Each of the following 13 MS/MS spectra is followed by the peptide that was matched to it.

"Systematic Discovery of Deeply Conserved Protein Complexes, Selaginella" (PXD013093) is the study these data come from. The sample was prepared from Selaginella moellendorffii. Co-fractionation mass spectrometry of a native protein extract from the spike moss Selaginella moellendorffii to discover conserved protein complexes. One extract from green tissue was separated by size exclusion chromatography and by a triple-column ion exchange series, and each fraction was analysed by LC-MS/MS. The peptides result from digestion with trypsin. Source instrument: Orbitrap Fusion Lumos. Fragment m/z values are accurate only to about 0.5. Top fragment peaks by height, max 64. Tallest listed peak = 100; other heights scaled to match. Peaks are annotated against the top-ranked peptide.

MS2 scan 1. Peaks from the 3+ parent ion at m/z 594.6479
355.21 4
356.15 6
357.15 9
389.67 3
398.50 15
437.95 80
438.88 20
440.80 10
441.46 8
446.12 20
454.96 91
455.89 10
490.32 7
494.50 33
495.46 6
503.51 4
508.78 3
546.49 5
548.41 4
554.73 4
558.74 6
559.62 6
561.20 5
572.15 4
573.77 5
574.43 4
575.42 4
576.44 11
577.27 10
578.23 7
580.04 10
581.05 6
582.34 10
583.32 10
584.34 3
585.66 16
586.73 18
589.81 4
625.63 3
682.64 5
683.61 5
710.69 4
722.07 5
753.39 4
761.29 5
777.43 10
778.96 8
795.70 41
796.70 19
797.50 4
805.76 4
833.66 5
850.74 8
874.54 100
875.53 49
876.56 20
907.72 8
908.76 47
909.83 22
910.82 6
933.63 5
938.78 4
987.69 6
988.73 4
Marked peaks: 777.43 -> y6; 874.54 -> y7 +P; 437.95 -> y7^2+; 494.50 -> y8^2+ +L; 357.15 -> b3 +SLR; 682.64 -> b6 +DPL; 795.70 -> b7 +L; 398.50 -> b7^2+; 908.76 -> b8 +L; 454.96 -> b8^2+; 503.51 -> b9^2+ +P; 625.63 -> b11^2+ +DE; 446.12 -> b8-H2O^2+; 796.70 -> b7 M+1; 875.53 -> y7 M+1; 909.83 -> b8 M+1
Match: SLRDPLLLPDEQEEK
Certainty: firm, 98%
Explained intensity: 62% | Observed mass: 1780.922 Da

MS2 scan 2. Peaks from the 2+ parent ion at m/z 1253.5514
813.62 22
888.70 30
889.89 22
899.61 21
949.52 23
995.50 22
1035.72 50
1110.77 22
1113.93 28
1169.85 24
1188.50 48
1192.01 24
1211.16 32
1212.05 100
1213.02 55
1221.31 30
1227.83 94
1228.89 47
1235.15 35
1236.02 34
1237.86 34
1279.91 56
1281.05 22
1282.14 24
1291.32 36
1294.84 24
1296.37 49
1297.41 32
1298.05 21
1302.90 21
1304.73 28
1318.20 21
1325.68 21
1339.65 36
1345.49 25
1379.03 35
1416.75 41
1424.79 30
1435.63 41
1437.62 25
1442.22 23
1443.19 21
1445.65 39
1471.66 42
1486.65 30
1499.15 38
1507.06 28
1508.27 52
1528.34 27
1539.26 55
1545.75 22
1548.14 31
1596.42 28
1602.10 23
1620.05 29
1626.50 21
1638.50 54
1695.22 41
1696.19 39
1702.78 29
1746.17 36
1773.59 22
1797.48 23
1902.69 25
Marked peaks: 888.70 -> y8; 1035.72 -> y9 +M[Oxidation]; 1279.91 -> y11 +DE; 1379.03 -> y12 +V; 1507.06 -> y13 +Q; 1695.22 -> y15 +ST; 899.61 -> b7; 1227.83 -> b10 +TQV; 1110.77 -> b9-H2O; 1325.68 -> b11-NH3; 889.89 -> y8 M+1; 1228.89 -> b10 M+1; 1281.05 -> y11 M+1; 1696.19 -> y15 M+1
Match: DIEQYYSTQVDEM[Oxidation]PM[Oxidation]NVADLI
Certainty: good, 90%
Explained intensity: 24% | Observed mass: 2505.088 Da

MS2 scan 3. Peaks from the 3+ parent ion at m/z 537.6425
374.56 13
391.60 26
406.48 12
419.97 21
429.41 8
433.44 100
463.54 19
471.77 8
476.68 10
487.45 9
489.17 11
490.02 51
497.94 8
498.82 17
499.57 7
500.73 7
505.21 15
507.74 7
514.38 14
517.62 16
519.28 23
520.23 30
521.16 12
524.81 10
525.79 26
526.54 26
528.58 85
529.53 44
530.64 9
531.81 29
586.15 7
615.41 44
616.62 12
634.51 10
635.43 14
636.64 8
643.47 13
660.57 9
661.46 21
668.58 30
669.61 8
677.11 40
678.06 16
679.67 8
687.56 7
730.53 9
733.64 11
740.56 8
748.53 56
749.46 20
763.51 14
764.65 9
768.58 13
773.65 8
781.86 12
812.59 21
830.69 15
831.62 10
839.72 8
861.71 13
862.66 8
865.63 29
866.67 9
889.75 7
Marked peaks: 615.41 -> y5; 773.65 -> y7 +SA; 830.69 -> y8 +G; 391.60 -> b7^2+; 419.97 -> b8^2+ +G; 490.02 -> b10-H2O^2+; 463.54 -> b9^2+ or y9-H2O^2+; 668.58 -> b6 or b13^2+; 831.62 -> y8 M+1
Match: RVEILGLGSAPELEK
Certainty: good, 95%
Explained intensity: 19% | Observed mass: 1609.906 Da

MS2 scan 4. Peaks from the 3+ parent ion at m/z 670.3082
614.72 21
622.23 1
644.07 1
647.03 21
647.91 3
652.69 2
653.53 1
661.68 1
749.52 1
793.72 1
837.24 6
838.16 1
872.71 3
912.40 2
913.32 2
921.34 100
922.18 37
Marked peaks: 837.24 -> y14^2+; 872.71 -> y15^2+ +A; 921.34 -> y16^2+ +P; 647.03 -> y17^3+ +P; 614.72 -> y10^2+ or y16^3+
Match: APPASEDIHENVEEEQSK
Certainty: good, 90%
Explained intensity: 73% | Observed mass: 2007.903 Da

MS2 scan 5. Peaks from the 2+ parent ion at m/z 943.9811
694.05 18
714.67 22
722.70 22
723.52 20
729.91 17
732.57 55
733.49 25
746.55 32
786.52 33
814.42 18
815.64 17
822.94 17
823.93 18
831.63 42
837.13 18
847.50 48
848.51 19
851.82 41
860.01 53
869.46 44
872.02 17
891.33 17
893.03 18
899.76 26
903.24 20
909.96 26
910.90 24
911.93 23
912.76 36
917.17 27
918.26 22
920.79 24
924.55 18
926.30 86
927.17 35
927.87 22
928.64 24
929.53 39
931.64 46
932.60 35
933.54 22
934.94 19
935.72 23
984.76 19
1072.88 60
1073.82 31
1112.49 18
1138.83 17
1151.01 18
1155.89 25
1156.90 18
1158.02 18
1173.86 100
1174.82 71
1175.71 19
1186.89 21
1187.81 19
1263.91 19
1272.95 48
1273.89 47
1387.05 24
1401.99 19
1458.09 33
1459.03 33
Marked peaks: 732.57 -> y6; 831.63 -> y7 +V; 1072.88 -> y10 +GAL; 1173.86 -> y11 +T; 1272.95 -> y12 +V; 1458.09 -> y15 +GGA; 851.82 -> y17^2+ +ML; 714.67 -> b8; 1155.89 -> b13; 1138.83 -> b13-NH3; 733.49 -> y6 M+1; 1073.82 -> y10 M+1; 1156.90 -> b13 M+1; 1174.82 -> y11 M+1; 1273.89 -> y12 M+1; 1459.03 -> y15 M+1
Match: NAMLGGAVTGALVSFGEHR
Certainty: good, 90%
Explained intensity: 35% | Observed mass: 1885.948 Da

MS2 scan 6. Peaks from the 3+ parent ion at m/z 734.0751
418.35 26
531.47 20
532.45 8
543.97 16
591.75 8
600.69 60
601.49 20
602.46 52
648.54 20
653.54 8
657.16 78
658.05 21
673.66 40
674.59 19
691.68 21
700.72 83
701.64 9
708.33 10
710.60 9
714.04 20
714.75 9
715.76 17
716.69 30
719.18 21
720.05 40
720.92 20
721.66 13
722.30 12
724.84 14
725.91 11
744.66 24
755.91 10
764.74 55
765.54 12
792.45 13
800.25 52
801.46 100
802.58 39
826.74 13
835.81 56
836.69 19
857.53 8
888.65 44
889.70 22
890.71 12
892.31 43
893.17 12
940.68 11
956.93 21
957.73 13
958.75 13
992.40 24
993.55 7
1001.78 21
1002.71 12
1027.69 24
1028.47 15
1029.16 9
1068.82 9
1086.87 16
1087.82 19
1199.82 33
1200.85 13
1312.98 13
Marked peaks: 418.35 -> y4; 531.47 -> y5 +L; 673.66 -> y7 +AA; 744.66 -> y8 +A; 801.46 -> y9 +G; 888.65 -> y10 +S; 1199.82 -> b11; 600.69 -> b11^2+; 1312.98 -> b12 +I; 657.16 -> b12^2+; 700.72 -> b13^2+ +S; 764.74 -> b15^2+ +GA; 835.81 -> b17^2+ +AA; 892.31 -> b18^2+ +L; 956.93 -> b19^2+ +E; 940.68 -> b9-NH3; 691.68 -> b13-H2O^2+; 720.05 -> b14-H2O^2+; 826.74 -> b17-H2O^2+; 602.46 -> y6 or b6; 800.25 -> y16^2+ or b16^2+; 992.40 -> b20^2+ or y20-H2O^2+; 1027.69 -> b21^2+ or y21-H2O^2+; 532.45 -> y5 M+1; 674.59 -> y7 M+1; 802.58 -> y9 M+1; 889.70 -> y10 M+1; 1200.85 -> b11 M+1
Match: QASITTELIEIISGAAALEAAK
Certainty: good, 90%
Explained intensity: 67% | Observed mass: 2199.203 Da

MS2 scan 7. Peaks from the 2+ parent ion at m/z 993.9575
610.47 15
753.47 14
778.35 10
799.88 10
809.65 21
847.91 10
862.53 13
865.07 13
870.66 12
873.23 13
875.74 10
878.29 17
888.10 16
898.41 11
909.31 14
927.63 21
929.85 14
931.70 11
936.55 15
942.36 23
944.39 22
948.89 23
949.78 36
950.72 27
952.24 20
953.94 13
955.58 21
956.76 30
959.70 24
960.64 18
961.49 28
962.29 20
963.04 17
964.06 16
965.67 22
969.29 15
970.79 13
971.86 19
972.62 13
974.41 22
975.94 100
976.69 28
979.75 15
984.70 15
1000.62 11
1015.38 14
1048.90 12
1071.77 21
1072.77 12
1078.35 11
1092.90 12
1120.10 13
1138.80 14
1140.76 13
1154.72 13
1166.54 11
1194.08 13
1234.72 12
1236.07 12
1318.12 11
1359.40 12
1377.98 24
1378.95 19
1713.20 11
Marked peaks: 753.47 -> y6; 778.35 -> b7; 1234.72 -> b13
Match: IEDHDPAAAATAASFEDQK
Certainty: good, 90%
Explained intensity: 3% | Observed mass: 1985.900 Da

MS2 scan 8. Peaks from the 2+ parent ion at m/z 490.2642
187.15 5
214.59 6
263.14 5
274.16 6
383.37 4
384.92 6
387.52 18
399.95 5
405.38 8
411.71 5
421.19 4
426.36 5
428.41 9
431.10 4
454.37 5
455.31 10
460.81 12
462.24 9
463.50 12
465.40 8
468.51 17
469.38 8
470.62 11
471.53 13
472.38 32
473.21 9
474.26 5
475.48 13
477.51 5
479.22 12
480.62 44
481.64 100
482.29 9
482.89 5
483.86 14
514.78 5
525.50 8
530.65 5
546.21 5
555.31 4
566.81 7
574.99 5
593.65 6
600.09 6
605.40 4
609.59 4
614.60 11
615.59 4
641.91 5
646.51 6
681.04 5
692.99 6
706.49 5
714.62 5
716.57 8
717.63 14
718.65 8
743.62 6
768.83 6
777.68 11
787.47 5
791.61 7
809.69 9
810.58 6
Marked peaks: 387.52 -> y3 +LVR; 614.60 -> y5 +NL; 777.68 -> y6 +Y; 480.62 -> b4; 706.49 -> b6 +LL; 462.24 -> b4-H2O; 481.64 -> parent-H2O^2+; 615.59 -> y5 M+1
Match: DSYNLLVR
Certainty: good, 95%
Explained intensity: 32% | Observed mass: 978.514 Da

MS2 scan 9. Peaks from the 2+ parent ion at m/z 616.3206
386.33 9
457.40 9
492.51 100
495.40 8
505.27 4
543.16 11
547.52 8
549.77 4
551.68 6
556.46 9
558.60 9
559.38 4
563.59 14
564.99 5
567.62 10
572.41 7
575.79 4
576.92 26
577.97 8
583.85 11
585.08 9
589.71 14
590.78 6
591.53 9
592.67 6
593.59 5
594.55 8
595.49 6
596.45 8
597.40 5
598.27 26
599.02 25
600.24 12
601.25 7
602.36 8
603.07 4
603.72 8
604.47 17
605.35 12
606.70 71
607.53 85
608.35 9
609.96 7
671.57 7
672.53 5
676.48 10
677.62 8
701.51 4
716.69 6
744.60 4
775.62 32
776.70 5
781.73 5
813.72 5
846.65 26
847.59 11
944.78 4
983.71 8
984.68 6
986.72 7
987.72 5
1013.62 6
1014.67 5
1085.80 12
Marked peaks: 547.52 -> y5; 676.48 -> y6 +E; 775.62 -> y7 +V; 846.65 -> y8 +A; 983.71 -> y9 +H; 492.51 -> y9^2+; 543.16 -> y10^2+ +T; 386.33 -> b3 +FTH; 457.40 -> b4 +A; 556.46 -> b5 +V; 986.72 -> b9; 1085.80 -> b10 +V; 607.53 -> parent-H2O^2+; 776.70 -> y7 M+1; 847.59 -> y8 M+1; 984.68 -> y9 M+1; 987.72 -> b9 M+1
Match: FTHAVETEAVK
Certainty: firm, 99%
Explained intensity: 43% | Observed mass: 1230.627 Da

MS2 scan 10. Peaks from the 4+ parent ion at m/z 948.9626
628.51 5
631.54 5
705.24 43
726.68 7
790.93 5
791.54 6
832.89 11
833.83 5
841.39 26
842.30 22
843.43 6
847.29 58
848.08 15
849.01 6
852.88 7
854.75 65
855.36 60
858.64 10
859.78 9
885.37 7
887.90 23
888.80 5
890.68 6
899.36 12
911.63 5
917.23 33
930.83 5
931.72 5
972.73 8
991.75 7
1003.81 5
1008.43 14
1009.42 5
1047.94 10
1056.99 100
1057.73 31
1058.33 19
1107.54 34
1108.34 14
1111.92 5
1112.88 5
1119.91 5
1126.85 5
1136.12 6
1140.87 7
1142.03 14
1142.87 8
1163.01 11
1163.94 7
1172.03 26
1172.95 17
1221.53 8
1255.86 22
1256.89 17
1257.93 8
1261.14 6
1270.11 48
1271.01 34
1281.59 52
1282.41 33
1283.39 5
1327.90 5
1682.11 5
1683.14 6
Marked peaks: 631.54 -> y5; 972.73 -> y8 +EVL; 1008.43 -> y18^2+; 1056.99 -> y19^2+ +P; 1107.54 -> y20^2+ +T; 1172.03 -> y21^2+ +E; 1270.11 -> y23^2+ +PV; 628.51 -> b12^2+; 790.93 -> b15^2+ +PVE; 841.39 -> b16^2+ +T; 1163.01 -> y21-H2O^2+ or y21-NH3^2+
Match: LKEPADGEASQEPVETPPVDEPAHEPAEVLEQNLK
Certainty: good, 90%
Explained intensity: 26% | Observed mass: 3791.821 Da

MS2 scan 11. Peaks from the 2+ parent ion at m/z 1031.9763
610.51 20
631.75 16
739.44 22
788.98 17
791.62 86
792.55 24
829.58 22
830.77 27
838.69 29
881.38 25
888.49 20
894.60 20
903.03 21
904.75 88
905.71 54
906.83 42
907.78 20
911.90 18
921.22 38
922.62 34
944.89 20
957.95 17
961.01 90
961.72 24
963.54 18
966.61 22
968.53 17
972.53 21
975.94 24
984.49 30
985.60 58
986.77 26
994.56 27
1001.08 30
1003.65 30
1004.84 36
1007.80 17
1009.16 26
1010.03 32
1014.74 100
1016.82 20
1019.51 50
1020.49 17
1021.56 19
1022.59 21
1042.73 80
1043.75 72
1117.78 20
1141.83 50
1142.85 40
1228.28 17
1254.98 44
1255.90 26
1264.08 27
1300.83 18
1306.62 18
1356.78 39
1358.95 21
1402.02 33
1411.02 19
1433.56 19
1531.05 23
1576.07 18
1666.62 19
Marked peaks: 610.51 -> y6; 739.44 -> y7 +E; 838.69 -> y8 +V; 985.60 -> y9 +F; 1042.73 -> y10 +G; 1141.83 -> y11 +V; 1254.98 -> y12 +L; 1402.02 -> y13 +F; 922.62 -> b7; 1021.56 -> b8 +V; 791.62 -> b6-H2O; 904.75 -> b7-H2O; 1003.65 -> b8-H2O; 894.60 -> a7; 905.71 -> b7-H2O M+1; 986.77 -> y9 M+1; 1142.85 -> y11 M+1; 1255.90 -> y12 M+1
Match: EQM[Oxidation]EQFLVGFVEGYAGDK
Certainty: firm, 99%
Explained intensity: 37% | Observed mass: 2061.938 Da

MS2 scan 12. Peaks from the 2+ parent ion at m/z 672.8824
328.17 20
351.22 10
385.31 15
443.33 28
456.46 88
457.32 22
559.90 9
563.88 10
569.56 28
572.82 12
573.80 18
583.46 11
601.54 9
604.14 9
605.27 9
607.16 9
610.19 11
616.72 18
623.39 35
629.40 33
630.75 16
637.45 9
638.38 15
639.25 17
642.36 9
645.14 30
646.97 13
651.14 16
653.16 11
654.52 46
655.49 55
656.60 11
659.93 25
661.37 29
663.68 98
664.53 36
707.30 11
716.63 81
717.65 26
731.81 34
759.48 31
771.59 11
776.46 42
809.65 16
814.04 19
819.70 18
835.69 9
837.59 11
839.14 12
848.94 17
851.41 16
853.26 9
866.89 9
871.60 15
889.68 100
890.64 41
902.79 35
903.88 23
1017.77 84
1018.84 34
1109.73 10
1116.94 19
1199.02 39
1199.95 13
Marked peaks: 456.46 -> y4; 569.56 -> y5 +I; 716.63 -> y6 +F; 902.79 -> y7 +W; 1017.77 -> y8 +D; 1116.94 -> y9 +V; 443.33 -> b4; 629.40 -> b5 +W; 776.46 -> b6 +F; 889.68 -> b7 +I; 871.60 -> b7-H2O; 663.68 -> parent-H2O^2+; 457.32 -> y4 M+1; 717.65 -> y6 M+1; 890.64 -> b7 M+1; 903.88 -> y7 M+1; 1018.84 -> y8 M+1
Match: DLVDWFIPLVK
Certainty: firm, 99%
Explained intensity: 49% | Observed mass: 1343.750 Da

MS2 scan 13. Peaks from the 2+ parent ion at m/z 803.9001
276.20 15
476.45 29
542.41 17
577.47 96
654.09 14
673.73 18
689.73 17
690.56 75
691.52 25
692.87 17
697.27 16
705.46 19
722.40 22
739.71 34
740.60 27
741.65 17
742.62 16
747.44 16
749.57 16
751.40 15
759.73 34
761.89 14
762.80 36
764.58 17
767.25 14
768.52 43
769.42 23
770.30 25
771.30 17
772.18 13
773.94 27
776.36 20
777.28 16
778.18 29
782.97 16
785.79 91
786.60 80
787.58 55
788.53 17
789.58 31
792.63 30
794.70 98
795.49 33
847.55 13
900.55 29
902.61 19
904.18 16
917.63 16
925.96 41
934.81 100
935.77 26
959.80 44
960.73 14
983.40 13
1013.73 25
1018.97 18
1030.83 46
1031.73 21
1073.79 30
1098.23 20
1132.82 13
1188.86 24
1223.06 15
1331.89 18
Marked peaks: 276.20 -> y2 +TR; 476.45 -> y4 +TV; 577.47 -> y5 +T; 690.56 -> y6 +L; 902.61 -> y8 +VL; 959.80 -> y9 +G; 1073.79 -> y10 +N; 1188.86 -> y11 +D; 705.46 -> b7; 917.63 -> b9 +VL; 1331.89 -> b13; 900.55 -> b9-NH3; 794.70 -> parent-H2O^2+; 691.52 -> y6 M+1; 960.73 -> y9 M+1
Match: SSDEDNGVLLTTVTR
Certainty: firm, 99%
Explained intensity: 30% | Observed mass: 1605.786 Da